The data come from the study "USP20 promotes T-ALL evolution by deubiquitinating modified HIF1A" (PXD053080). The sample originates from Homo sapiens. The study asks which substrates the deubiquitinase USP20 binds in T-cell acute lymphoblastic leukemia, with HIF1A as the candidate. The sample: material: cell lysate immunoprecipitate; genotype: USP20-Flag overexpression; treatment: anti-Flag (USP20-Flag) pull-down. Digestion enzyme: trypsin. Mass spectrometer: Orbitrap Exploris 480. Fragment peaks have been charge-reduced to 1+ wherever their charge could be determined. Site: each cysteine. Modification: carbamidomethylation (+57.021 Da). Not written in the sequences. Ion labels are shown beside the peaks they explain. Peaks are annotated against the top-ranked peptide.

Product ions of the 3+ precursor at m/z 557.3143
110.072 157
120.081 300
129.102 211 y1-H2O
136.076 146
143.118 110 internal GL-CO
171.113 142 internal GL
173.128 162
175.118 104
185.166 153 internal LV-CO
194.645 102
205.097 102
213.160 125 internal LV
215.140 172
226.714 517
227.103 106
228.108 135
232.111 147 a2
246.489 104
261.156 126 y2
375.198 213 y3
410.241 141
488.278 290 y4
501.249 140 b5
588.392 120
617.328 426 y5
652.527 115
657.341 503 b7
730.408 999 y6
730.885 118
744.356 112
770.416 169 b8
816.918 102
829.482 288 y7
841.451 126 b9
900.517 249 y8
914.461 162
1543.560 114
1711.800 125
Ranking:
* CVGALVGLAVLELNNK 0.99
Chemical formula: C73H128N20O22S
Mass error: -1.3 ppm
Intensity explained: 58%
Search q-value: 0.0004
From protein: RNA polymerase-associated protein CTR9 homolog (CTR9, Q6PD62)
Stretches of unproven order: C1-L5, V6-G7, N15-K16